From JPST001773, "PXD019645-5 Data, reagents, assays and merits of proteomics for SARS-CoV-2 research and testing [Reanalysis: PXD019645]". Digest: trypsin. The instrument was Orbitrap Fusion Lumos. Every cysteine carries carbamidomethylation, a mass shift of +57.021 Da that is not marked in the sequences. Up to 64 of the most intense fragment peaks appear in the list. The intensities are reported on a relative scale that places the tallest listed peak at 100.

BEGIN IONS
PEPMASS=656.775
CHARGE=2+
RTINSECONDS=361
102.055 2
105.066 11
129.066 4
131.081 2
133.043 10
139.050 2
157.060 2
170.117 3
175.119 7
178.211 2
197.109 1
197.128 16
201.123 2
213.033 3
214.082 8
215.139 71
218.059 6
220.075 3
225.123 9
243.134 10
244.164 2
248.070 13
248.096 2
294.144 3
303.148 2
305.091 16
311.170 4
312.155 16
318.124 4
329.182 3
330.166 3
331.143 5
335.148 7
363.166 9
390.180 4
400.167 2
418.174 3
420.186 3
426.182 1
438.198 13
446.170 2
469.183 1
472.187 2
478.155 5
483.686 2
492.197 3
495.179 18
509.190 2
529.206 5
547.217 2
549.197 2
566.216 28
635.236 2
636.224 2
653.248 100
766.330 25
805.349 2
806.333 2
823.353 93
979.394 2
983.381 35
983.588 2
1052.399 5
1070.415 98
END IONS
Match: EISCGLSACCR
Reliability: confident, 99%
Modifications: only the fixed ones; Molecular formula: C49H85N17O19S3; Share of listed intensity explained: 85%; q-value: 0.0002; Measured neutral mass: 1311.535 Da
Marked peaks: 175.119 [y1], 335.148 [y2], 495.179 [y3], 566.216 [y4], 653.248 [y5], 766.330 [y6], 823.353 [y7], 983.381 [y8], 492.197 [y8++], 1070.415 [y9], 243.134 [b2], 330.166 [b3], 547.217 [b5], 318.124 [y2-NH3], 478.155 [y3-NH3], 635.236 [y5-H2O], 636.224 [y5-NH3], 805.349 [y7-H2O], 806.333 [y7-NH3], 483.686 [y8-NH3++], 1052.399 [y9-H2O], 225.123 [b2-H2O], 312.155 [b3-H2O], 472.187 [b4-H2O], 529.206 [b5-H2O], 102.055 [a1], 215.139 [a2], 201.123 [IS internal], 218.059 [CG internal], 220.075 [SC-CO internal], 248.070 [SC internal], 305.091 [SCG internal], 329.182 [GLSA internal], 331.143 [CGL internal], 418.174 [ISCG internal], 133.043 [immonium C(cam)]